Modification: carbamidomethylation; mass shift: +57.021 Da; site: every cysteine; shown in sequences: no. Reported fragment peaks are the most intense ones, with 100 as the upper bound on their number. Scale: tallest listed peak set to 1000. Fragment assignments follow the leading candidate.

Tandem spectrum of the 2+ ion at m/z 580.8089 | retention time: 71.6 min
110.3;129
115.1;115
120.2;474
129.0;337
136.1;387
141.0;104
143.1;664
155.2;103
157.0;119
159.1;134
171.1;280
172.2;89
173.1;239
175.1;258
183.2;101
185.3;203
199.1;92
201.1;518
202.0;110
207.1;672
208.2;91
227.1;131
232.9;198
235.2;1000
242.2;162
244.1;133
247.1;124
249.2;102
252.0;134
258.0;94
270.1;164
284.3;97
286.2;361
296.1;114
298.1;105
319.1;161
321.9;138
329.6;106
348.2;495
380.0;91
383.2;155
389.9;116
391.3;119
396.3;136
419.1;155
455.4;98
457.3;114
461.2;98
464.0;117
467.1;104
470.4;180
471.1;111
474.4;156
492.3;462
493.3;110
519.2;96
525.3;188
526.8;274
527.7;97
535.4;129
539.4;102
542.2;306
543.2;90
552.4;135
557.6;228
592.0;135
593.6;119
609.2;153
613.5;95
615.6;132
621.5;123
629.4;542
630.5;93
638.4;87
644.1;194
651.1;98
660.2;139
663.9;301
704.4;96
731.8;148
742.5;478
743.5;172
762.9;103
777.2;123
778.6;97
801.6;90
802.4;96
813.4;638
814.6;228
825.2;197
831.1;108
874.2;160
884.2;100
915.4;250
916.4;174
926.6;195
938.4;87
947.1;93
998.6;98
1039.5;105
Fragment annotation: 175.1 (y1); 542.2 (y4); 629.4 (y5); 742.5 (y6); 813.4 (y7); 926.6 (y8); 235.2 (b2); 348.2 (b3); 525.3 (y4-NH3); 207.1 (a2); 120.2 (imm F); 136.1 (imm Y); 543.2 (y4 iso1); 630.5 (y5 iso1); 743.5 (y6 iso1); 814.6 (y7 iso1)
Plausible peptides:
1. AYLALSGYFR (99%)
Modifications: none
Molecular formula: C56H81N13O14
Calculated monoisotopic mass: 1159.6026 Da
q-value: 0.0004
Precursor neutral mass: 1159.603 Da
Order taken from the database: A1-Y2, G7-F9

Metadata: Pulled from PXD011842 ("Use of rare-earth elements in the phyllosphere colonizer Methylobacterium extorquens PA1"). The sample comes from Methylorubrum extorquens PA1. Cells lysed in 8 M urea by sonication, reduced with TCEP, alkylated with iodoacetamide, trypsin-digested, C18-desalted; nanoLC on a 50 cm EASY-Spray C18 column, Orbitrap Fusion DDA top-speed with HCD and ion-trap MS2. The enzyme used for digestion was trypsin. Instrument: Orbitrap Fusion, HCD. The fragment scans are low resolution (about ±0.5 m/z).